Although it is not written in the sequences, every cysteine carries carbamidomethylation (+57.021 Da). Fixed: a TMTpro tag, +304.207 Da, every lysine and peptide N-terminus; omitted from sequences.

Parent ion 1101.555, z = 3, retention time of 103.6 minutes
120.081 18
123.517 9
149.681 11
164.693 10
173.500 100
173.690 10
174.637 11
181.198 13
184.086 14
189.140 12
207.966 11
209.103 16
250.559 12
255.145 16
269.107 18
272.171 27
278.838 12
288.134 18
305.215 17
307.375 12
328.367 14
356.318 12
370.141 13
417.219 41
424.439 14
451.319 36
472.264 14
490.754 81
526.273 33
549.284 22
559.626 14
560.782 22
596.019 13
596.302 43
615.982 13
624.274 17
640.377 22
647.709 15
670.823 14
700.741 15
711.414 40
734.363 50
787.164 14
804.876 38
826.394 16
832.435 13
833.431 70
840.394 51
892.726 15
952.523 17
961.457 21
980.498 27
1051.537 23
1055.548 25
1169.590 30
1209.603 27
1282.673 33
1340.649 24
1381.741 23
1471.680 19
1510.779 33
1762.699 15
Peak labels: y2+ +PR 272.171 | y6+ 640.377 | y7+ +A 711.414 | y10+ +SQE 1055.548 | y11+ +N 1169.590 | y12+ +L 1282.673 | y13+ +V 1381.741 | y14+ +E 1510.779 | b2+ +ED 549.284 | b4+ +AN 734.363 | b5+ +V 833.431 | b6+ +F 980.498 | b7+ +A 1051.537 | b9+ +SA 1209.603 | b10+ +M 1340.649 | b11+ +M 1471.680 | b12++ +H 804.876 | b13++ +A 840.394 | b15++ +LE 961.457 | y2-NH3+ 255.145 | HA internal 209.103 | MH internal 269.107 | imm F 120.081 | intact tag 305.215
Proposed sequence: EDANVFASAMMHALEVLNSQEAGPTLPR, probability 0.99
Modified residues: only the fixed ones; Chemical formula: C136[13C]7H229N37[15N]2O46S2; Intensity explained: 47%; Bonds covered: 18 of 27; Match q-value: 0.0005; Protein: Protein enabled homolog (Enah, A0A8I5Y4S4); Residues: 95-122

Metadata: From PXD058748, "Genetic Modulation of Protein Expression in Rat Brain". The sample was obtained from Rattus norvegicus. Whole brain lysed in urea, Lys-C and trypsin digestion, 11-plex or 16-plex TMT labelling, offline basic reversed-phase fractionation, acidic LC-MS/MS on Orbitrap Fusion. The sample: material: whole brain. The digest was prepared with trypsin. For these measurements the instrument was Orbitrap Fusion and fragmentation was done by HCD.